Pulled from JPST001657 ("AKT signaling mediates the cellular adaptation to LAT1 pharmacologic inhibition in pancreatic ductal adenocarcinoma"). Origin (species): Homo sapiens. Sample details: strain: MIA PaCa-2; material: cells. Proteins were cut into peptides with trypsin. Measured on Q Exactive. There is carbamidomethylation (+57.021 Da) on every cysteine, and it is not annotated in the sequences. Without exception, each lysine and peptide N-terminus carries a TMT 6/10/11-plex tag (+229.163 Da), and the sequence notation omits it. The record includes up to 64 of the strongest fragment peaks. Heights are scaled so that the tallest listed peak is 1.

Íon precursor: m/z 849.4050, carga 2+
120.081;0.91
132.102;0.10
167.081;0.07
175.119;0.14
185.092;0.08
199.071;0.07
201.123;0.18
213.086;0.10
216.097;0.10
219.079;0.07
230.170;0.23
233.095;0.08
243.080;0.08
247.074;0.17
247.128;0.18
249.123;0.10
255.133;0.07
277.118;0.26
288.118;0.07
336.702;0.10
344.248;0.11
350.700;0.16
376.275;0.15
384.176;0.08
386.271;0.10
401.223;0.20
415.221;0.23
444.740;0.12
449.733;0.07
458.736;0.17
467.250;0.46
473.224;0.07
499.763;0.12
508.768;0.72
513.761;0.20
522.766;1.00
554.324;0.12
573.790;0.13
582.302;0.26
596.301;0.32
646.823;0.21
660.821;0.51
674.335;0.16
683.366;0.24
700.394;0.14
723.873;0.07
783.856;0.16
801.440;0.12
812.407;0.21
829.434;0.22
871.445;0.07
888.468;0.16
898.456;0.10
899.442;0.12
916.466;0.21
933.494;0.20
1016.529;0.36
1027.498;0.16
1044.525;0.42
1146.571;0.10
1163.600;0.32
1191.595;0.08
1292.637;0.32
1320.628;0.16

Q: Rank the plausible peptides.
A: RAGGEESQFEMDI 0.99

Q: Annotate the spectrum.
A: immonium F at 120.081, y1 at 132.102, SQ internal at 216.097, MD-CO internal at 219.079, cleaved tag at 230.170, MD internal at 247.074, y2 at 247.128, FE-CO internal at 249.123, FE internal at 277.118, b1 at 386.271, b6++ at 415.221, b7-H2O++ at 449.733, b7++ at 458.736, b8-H2O++ at 513.761, b8++ at 522.766, b4-NH3 at 554.324, b9++ at 596.301, b10++ at 660.821, b5-NH3 at 683.366, b5 at 700.394, b12++ at 783.856, a6 at 801.440, b6-NH3 at 812.407, b6 at 829.434, a7 at 888.468, b7-H2O at 898.456, b7-NH3 at 899.442, b7 at 916.466, a8 at 1016.529, b8-NH3 at 1027.498, b8 at 1044.525, a9 at 1163.600, b9 at 1191.595, a10 at 1292.637, b10 at 1320.628

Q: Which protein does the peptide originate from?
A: Eukaryotic translation initiation factor 4E-binding protein 1 (EIF4EBP1, Q13541), residues 106 to 118.